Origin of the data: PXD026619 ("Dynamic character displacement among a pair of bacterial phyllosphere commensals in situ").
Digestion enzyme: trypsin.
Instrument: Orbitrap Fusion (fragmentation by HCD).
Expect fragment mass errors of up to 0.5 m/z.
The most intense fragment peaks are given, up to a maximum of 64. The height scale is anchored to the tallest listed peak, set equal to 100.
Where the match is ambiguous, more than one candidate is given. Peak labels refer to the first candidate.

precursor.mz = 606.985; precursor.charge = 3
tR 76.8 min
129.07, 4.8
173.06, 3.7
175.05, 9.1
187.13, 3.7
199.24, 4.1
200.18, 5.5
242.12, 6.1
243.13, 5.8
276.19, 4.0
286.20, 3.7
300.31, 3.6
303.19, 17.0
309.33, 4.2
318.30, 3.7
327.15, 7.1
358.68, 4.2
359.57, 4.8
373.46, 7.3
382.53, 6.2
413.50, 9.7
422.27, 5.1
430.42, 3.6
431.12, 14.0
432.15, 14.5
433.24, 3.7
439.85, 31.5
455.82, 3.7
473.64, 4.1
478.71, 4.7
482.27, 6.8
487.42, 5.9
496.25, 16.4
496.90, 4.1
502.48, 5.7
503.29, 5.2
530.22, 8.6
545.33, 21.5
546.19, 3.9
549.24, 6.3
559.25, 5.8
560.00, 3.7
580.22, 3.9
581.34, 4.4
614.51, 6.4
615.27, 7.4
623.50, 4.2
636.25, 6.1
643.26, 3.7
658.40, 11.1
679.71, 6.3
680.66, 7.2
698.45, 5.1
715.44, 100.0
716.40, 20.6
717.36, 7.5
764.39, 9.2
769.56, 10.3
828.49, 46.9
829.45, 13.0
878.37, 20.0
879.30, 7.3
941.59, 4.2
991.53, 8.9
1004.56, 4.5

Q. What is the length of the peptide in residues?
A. 16 residues in total.

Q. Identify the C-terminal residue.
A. R, that is, arginine.

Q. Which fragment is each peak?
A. 175.05 is y1 | 276.19 is b2 | 286.20 is y2-NH3 | 303.19 is y2 | 432.15 is y3 | 433.24 is y3 iso1 | 439.85 is b8^2 | 496.25 is b9^2 | 545.33 is y4 | 546.19 is y4 iso1 | 549.24 is b5 | 581.34 is b11^2 | 636.25 is b6 | 658.40 is y5 | 715.44 is y6 | 716.40 is y6 iso1 | 764.39 is b7 | 828.49 is y7 | 829.45 is y7 iso1 | 878.37 is b8 | 879.30 is b8 iso1 | 941.59 is y8 | 991.53 is b9

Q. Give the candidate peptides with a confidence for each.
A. M[Oxidation]KGDTSQNLIGLLEQR
Match confidence: 99%
Runners-up: nothing close

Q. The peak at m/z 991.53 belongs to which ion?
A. m/z 991.53: b9, the first 9 residues (MKGDTSQNL), charge 1+.

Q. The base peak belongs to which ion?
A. Identity of m/z 715.44: y6 - the last 6 residues (GLLEQR), charge 1+.